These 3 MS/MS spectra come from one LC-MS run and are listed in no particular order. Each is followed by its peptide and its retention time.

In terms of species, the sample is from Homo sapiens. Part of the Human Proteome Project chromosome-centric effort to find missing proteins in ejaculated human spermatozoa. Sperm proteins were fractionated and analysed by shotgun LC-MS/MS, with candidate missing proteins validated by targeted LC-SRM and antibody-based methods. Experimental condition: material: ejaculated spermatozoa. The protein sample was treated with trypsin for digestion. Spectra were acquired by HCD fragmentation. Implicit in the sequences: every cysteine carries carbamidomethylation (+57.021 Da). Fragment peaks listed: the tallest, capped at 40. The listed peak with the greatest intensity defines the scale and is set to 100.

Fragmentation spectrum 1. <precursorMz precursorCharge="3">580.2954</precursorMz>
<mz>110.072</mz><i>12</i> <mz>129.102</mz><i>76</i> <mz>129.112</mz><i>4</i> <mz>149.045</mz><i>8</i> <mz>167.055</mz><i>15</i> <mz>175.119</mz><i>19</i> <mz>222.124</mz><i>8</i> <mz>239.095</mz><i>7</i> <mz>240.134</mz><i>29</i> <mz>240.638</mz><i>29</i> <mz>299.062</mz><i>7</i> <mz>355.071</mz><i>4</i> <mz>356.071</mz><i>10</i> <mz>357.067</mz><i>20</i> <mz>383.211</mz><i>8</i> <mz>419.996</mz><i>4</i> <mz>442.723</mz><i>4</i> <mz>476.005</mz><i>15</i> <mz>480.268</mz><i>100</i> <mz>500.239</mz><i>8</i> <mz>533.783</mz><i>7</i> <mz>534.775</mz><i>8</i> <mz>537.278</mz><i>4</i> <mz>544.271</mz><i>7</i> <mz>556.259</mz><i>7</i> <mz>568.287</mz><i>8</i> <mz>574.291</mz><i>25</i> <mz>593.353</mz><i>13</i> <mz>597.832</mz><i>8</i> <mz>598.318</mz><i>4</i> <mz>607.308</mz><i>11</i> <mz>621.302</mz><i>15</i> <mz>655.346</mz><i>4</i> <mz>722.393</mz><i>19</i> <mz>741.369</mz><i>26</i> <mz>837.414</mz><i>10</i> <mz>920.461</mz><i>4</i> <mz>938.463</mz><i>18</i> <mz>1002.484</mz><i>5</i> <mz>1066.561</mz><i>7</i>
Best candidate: EKGDDKKTDELPAHR
Estimated confidence: 99%
Peak identities:
<mz>110.072</mz><i>12</i>[Imm-H] <mz>129.102</mz><i>76</i>[none] <mz>129.112</mz><i>4</i>[Imm-R] <mz>149.045</mz><i>8</i>[none] <mz>167.055</mz><i>15</i>[none] <mz>175.119</mz><i>19</i>[y1] <mz>222.124</mz><i>8</i>[none] <mz>239.095</mz><i>7</i>[none] <mz>240.134</mz><i>29</i>[b2-H2O] <mz>240.638</mz><i>29</i>[y4 2+] <mz>299.062</mz><i>7</i>[none] <mz>355.071</mz><i>4</i>[none] <mz>356.071</mz><i>10</i>[none] <mz>357.067</mz><i>20</i>[none] <mz>383.211</mz><i>8</i>[y3] <mz>419.996</mz><i>4</i>[none] <mz>442.723</mz><i>4</i>[b8-H2O 2+] <mz>476.005</mz><i>15</i>[none] <mz>480.268</mz><i>100</i>[y4] <mz>500.239</mz><i>8</i>[b9-H2O 2+] <mz>533.783</mz><i>7</i>[y9 2+] <mz>534.775</mz><i>8</i>[none] <mz>537.278</mz><i>4</i>[y14 3+] <mz>544.271</mz><i>7</i>[none] <mz>556.259</mz><i>7</i>[none] <mz>568.287</mz><i>8</i>[none] <mz>574.291</mz><i>25</i>[precursor-H2O 3+] <mz>593.353</mz><i>13</i>[y5] <mz>597.832</mz><i>8</i>[y10 2+] <mz>598.318</mz><i>4</i>[none] <mz>607.308</mz><i>11</i>[none] <mz>621.302</mz><i>15</i>[b11-H2O 2+] <mz>655.346</mz><i>4</i>[y11 2+] <mz>722.393</mz><i>19</i>[y6] <mz>741.369</mz><i>26</i>[y13 2+] <mz>837.414</mz><i>10</i>[y7] <mz>920.461</mz><i>4</i>[y8-H2O] <mz>938.463</mz><i>18</i>[y8] <mz>1002.484</mz><i>5</i>[none] <mz>1066.561</mz><i>7</i>[y9]
Eluted at 32.3 min

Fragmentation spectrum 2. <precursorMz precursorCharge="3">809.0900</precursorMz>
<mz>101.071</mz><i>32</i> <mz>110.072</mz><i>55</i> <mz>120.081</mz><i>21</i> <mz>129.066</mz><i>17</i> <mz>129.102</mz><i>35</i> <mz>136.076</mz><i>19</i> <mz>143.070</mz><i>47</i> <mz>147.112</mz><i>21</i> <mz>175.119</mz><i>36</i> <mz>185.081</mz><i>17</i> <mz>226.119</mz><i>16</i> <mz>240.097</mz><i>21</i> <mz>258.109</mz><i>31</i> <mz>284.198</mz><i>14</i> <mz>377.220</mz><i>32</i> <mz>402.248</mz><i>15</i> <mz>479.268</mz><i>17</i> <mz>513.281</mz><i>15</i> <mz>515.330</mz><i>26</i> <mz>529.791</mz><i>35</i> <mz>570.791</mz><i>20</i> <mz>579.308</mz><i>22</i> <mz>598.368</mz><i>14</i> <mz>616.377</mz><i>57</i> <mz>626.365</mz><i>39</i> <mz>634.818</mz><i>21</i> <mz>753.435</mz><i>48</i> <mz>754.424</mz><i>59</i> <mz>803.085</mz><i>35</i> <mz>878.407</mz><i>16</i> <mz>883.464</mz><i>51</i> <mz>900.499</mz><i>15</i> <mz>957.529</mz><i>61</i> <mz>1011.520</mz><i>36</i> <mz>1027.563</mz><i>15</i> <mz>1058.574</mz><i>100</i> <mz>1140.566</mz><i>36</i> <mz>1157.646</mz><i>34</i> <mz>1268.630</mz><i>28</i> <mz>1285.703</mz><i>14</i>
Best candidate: LRDQIQEQEQVTGFHTLAGVR
Estimated confidence: 99%
Peak identities:
<mz>101.071</mz><i>32</i>[Imm-Q] <mz>110.072</mz><i>55</i>[Imm-H] <mz>120.081</mz><i>21</i>[Imm-F] <mz>129.066</mz><i>17</i>[internal-AG] <mz>129.102</mz><i>35</i>[none] <mz>136.076</mz><i>19</i>[none] <mz>143.070</mz><i>47</i>[none] <mz>147.112</mz><i>21</i>[none] <mz>175.119</mz><i>36</i>[y1] <mz>185.081</mz><i>17</i>[none] <mz>226.119</mz><i>16</i>[none] <mz>240.097</mz><i>21</i>[internal-QE-H2O] <mz>258.109</mz><i>31</i>[internal-QE] <mz>284.198</mz><i>14</i>[none] <mz>377.220</mz><i>32</i>[y7 2+] <mz>402.248</mz><i>15</i>[y4] <mz>479.268</mz><i>17</i>[y9 2+] <mz>513.281</mz><i>15</i>[b4] <mz>515.330</mz><i>26</i>[y5] <mz>529.791</mz><i>35</i>[y10 2+] <mz>570.791</mz><i>20</i>[b9 2+] <mz>579.308</mz><i>22</i>[none] <mz>598.368</mz><i>14</i>[y6-H2O] <mz>616.377</mz><i>57</i>[y6] <mz>626.365</mz><i>39</i>[b5] <mz>634.818</mz><i>21</i>[b10 2+] <mz>753.435</mz><i>48</i>[y7] <mz>754.424</mz><i>59</i>[b6] <mz>803.085</mz><i>35</i>[precursor-H2O 3+] <mz>878.407</mz><i>16</i>[none] <mz>883.464</mz><i>51</i>[b7] <mz>900.499</mz><i>15</i>[y8] <mz>957.529</mz><i>61</i>[y9] <mz>1011.520</mz><i>36</i>[b8] <mz>1027.563</mz><i>15</i>[none] <mz>1058.574</mz><i>100</i>[y10] <mz>1140.566</mz><i>36</i>[b9] <mz>1157.646</mz><i>34</i>[y11] <mz>1268.630</mz><i>28</i>[b10] <mz>1285.703</mz><i>14</i>[y12]
Eluted at 238.3 min

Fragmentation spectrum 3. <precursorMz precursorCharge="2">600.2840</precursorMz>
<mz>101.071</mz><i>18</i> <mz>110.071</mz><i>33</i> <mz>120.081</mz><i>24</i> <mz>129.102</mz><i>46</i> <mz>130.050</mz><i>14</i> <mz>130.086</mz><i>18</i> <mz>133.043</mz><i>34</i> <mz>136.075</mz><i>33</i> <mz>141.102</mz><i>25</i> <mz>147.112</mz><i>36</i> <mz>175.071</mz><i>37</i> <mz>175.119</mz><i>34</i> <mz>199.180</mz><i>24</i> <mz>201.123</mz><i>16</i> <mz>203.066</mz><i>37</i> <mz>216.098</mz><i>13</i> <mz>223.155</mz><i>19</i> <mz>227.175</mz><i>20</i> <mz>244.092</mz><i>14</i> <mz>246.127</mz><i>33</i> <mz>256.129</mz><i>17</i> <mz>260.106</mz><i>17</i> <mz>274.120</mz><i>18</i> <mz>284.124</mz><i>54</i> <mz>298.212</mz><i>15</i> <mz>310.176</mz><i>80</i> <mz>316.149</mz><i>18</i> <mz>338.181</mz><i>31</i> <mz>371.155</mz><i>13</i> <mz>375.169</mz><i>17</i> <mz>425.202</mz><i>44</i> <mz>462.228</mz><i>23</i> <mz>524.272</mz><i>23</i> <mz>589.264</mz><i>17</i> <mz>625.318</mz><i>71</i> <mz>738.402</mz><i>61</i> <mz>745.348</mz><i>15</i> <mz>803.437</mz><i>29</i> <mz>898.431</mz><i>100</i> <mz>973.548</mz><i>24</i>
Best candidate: DSVCITVDYK
Estimated confidence: 99%
Peak identities:
<mz>101.071</mz><i>18</i>[none] <mz>110.071</mz><i>33</i>[none] <mz>120.081</mz><i>24</i>[none] <mz>129.102</mz><i>46</i>[y1-H2O] <mz>130.050</mz><i>14</i>[none] <mz>130.086</mz><i>18</i>[y1-NH3] <mz>133.043</mz><i>34</i>[Imm-C(cam)] <mz>136.075</mz><i>33</i>[Imm-Y] <mz>141.102</mz><i>25</i>[none] <mz>147.112</mz><i>36</i>[y1] <mz>175.071</mz><i>37</i>[a2] <mz>175.119</mz><i>34</i>[none] <mz>199.180</mz><i>24</i>[none] <mz>201.123</mz><i>16</i>[internal-TV] <mz>203.066</mz><i>37</i>[b2] <mz>216.098</mz><i>13</i>[none] <mz>223.155</mz><i>19</i>[none] <mz>227.175</mz><i>20</i>[none] <mz>244.092</mz><i>14</i>[none] <mz>246.127</mz><i>33</i>[internal-CI-CO] <mz>256.129</mz><i>17</i>[none] <mz>260.106</mz><i>17</i>[internal-VC] <mz>274.120</mz><i>18</i>[internal-CI] <mz>284.124</mz><i>54</i>[b3-H2O] <mz>298.212</mz><i>15</i>[none] <mz>310.176</mz><i>80</i>[y2] <mz>316.149</mz><i>18</i>[internal-TVD] <mz>338.181</mz><i>31</i>[none] <mz>371.155</mz><i>13</i>[none] <mz>375.169</mz><i>17</i>[internal-CIT] <mz>425.202</mz><i>44</i>[y3] <mz>462.228</mz><i>23</i>[none] <mz>524.272</mz><i>23</i>[y4] <mz>589.264</mz><i>17</i>[none] <mz>625.318</mz><i>71</i>[y5] <mz>738.402</mz><i>61</i>[y6] <mz>745.348</mz><i>15</i>[none] <mz>803.437</mz><i>29</i>[none] <mz>898.431</mz><i>100</i>[y7] <mz>973.548</mz><i>24</i>[none]
Eluted at 199.0 min